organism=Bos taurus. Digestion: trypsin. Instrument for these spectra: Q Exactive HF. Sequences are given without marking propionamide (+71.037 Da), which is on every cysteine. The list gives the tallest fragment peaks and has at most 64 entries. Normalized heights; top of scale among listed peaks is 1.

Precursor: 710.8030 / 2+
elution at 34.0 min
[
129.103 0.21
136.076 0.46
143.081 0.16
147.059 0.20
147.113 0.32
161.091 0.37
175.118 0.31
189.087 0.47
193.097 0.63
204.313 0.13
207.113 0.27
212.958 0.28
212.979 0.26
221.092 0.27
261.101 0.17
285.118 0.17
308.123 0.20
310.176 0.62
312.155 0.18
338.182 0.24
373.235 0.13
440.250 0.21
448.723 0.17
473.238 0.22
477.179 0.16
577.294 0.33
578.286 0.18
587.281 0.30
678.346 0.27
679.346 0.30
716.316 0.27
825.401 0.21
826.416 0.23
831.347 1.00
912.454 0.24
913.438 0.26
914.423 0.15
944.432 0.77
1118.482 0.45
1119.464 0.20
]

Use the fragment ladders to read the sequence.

Precursor m/z = 710.8030, charge = 2+, neutral mass = 1419.591 Da.

y ions: C-terminus first, starting mass water plus a proton (19.018):
y1 147.113: +128.095 = K
y2 310.176: +163.063 = Y
y3 473.238: +163.062 = Y
y4 587.281: +114.043 = N
y5 716.316: +129.035 = E
y6 831.347: +115.031 = D
y7 944.432: +113.085 = L/I
y8 1118.482: +174.050 = C(+71.04)
Step from the final y ion to the whole peptide (MH+): 302.12 = a gap, perhaps C(+71.04) + Q

b ladder from the N-terminus, baseline proton = 1.007:
b2 189.087: +188.080 = a gap, perhaps G + M, or S + T
b4 477.179: +288.092 = a gap, perhaps C(+71.04) + N

The complement of y 1118.482 lies 114.04 from b 189.087: N

Putting the steps together: [188.080 Da]NCLDENYYK. This is not a full sequence. I and L are not distinguished.

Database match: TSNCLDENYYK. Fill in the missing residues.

188.080 = TS (calculated 188.080)
Whole peptide: calculated 1419.598 Da, measured 1419.591.

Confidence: secure
Peak annotations: y(1)-H2O at 129.103, imm Y at 136.076, y(1) at 147.113, a(2) at 161.091, b(2) at 189.087, b(3)-H2O at 285.118, y(2) at 310.176, y(3) at 473.238, b(4) at 477.179, y(4) at 587.281, y(5) at 716.316, y(6) at 831.347, y(7) at 944.432, y(8) at 1118.482